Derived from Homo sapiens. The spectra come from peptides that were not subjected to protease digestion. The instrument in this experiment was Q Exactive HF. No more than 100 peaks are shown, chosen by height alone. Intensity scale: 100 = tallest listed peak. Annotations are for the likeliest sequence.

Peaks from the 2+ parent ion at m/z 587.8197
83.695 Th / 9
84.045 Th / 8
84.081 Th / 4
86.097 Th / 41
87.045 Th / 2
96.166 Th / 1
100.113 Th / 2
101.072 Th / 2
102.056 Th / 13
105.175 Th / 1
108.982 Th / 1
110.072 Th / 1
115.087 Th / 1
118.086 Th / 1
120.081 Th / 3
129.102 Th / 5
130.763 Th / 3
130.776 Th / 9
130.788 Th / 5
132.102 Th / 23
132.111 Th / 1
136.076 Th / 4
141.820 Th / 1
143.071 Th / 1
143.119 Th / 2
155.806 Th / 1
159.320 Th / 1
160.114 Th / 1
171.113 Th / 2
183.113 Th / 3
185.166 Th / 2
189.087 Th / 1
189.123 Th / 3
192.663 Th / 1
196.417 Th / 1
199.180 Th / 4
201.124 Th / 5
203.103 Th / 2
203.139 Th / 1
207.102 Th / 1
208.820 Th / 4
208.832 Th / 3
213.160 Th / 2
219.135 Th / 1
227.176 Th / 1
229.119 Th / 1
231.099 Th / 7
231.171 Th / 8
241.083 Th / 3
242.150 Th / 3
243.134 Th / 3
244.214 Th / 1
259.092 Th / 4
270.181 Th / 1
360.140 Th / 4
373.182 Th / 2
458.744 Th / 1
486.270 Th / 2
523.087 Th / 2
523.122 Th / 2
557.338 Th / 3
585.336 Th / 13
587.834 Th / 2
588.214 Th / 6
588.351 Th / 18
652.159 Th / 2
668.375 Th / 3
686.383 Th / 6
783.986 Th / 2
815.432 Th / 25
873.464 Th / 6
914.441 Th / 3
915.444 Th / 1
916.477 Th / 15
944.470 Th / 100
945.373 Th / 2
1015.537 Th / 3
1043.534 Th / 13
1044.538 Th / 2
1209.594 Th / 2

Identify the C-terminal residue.
That is leucine or isoleucine (L/I).

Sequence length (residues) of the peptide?
It has 10 residues.

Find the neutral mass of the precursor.
Neutral mass: 1173.625 Da; formula: (m/z − 1.00728) × 2.

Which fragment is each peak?
132.10 = y1+; 231.17 = y2+; 373.18 = b3+; 486.27 = b4+; 585.34 = b5+; 686.38 = b6+; 815.43 = b7+; 944.47 = b8+; 1043.53 = b9+; 213.16 = y2-H2O+; 668.38 = b6-H2O+; 189.09 = a2+; 557.34 = a5+; 916.48 = a8+; 1015.54 = a9+; 183.11 = int(VT-H2O); 201.12 = int(VT); 203.10 = int(TE-CO); 229.12 = int(EV); 231.10 = int(TE); 241.08 = int(EE-H2O); 259.09 = int(EE); 360.14 = int(TEE); 84.05 = imm. E-H2O; 86.10 = imm. L/I; 102.06 = imm. E; 1044.54 = b9+ M+1

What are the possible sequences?
SERLVTEEVL (confidence 0.99)

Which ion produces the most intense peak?
It is b8+ at m/z 944.470: the first 8 residues (SERLVTEE), charge 1+.

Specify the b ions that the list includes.
b3, b4, b5, b6, b7, b8 and b9.

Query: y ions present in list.
y1 and y2.